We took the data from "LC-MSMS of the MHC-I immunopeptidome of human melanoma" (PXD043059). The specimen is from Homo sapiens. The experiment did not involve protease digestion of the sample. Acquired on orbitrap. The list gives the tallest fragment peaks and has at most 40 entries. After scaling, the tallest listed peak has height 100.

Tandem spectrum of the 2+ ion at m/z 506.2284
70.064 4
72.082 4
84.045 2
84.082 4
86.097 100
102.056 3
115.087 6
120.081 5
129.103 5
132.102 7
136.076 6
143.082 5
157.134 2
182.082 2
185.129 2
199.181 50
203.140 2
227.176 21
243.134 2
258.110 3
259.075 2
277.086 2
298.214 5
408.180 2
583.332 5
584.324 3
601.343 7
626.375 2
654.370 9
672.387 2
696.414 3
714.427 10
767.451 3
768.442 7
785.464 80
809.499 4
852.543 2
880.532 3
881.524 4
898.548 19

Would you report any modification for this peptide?
Modified: yes (oxidation on M7).

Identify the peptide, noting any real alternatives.
AADFAQM[Oxidation]EL
Chance of being right: 0.95
Also possible: none in contention

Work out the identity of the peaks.
132.102	y1
408.180	y3
143.082	b2
258.110	b3
243.134	y2-18
115.087	a2
84.045	imm E-18
86.097	imm L/I
102.056	imm E
120.081	imm F
Probable co-eluting peptide: ILAIRQNAL, charge 2, m/z 506.32; its peaks: y2 203.140, b2 227.176, b3 298.214, y5 601.343, y6 714.427, y7 785.464, b7 809.499, b8 880.532, y8 898.548